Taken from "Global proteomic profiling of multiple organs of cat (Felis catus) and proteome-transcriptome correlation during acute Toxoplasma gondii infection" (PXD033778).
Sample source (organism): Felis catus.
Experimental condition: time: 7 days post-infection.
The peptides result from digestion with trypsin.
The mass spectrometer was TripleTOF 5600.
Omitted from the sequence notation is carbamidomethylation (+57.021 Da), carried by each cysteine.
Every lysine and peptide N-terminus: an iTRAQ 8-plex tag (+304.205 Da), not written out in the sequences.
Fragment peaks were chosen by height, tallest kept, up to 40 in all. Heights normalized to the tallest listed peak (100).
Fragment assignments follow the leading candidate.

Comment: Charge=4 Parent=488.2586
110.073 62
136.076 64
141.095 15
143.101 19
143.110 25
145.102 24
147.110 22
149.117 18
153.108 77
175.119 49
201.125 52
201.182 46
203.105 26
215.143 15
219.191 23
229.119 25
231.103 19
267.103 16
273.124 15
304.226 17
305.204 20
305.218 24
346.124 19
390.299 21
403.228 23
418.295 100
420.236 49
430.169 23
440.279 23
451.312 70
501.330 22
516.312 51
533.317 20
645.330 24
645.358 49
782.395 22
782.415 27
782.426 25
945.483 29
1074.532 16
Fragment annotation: {"Imm-H": 110.073, "Imm-Y": 136.076, "y1": 175.119, "internal DL-CO": 201.125, "internal DL": 229.119, "y2-NH3": 273.124, "internal TED": 346.124, "a1": 390.299, "y3": 403.228, "b1": 418.295, "internal EYH": 430.169, "b2-H2O": 501.330, "y4": 516.312, "y5": 645.358, "y6": 782.415, "y7": 945.483, "y8": 1074.532}
Hits:
1. LTEDLEYHELLDR: 0.90
Calculated mass: 1949.0049 Da | Observed mass: 1949.005 Da | Residues the ladder does not order: T2-L5, L11-D12